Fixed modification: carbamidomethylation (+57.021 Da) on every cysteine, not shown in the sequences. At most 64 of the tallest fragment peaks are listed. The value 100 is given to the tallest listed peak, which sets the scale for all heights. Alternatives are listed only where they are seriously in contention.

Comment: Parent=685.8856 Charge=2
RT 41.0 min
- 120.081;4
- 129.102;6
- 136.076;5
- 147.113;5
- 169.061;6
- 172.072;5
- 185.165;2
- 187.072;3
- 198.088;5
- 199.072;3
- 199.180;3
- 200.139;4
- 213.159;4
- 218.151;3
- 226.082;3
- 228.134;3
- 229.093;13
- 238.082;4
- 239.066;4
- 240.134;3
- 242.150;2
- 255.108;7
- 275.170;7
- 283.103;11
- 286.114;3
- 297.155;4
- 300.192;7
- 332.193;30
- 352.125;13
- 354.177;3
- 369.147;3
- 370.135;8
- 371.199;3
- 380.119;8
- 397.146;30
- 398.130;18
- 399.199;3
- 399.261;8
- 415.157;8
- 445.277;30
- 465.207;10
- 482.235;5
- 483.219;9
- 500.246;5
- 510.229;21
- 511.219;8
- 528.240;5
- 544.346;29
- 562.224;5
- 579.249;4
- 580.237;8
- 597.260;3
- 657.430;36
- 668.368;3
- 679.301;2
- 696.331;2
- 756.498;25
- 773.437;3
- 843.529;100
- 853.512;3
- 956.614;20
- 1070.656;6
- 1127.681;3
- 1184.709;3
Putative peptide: EGGGNISVIVLGGAK - very strong
Modifications: none
Molecular formula: C59H103N17O20
Mass error: +0.1 ppm
Backbone bonds with an ion: 13 of 14
Peaks accounted for: {"y9+": 843.529, "y7+": 657.430, "y4+": 332.193, "y5+": 445.277, "b5-H2O+": 397.146, "y6+": 544.346, "y8+": 756.498, "b6-H2O+": 510.229, "y10+": 956.614, "b5-NH3+": 398.130, "int(GGN)": 229.093, "b4-H2O+": 283.103, "b6-NH3+": 511.219, "int(SVIV)": 399.261, "b5+": 415.157, "int(ISV)": 300.192, "y3+": 275.170, "b2-H2O+": 169.061, "y11+": 1070.656, "y1-H2O+": 129.102, "int(GN)": 172.072, "a6+": 500.246, "y1+": 147.113, "b6+": 528.240, "y2-H2O+": 200.139, "int(VI)": 213.159, "int(GGGN)": 286.114, "b7-H2O+": 597.260, "y12+": 1127.681, "b3-H2O+": 226.082, "int(NI)": 228.134, "b2+": 187.072, "y2+": 218.151, "y13+": 1184.709, "b8-H2O+": 696.331, "int(VI-CO)": 185.165}

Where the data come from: Conditions of this sample: run type: standard. The spectra were recorded with HCD fragmentation. Origin: chemical peptide synthesis.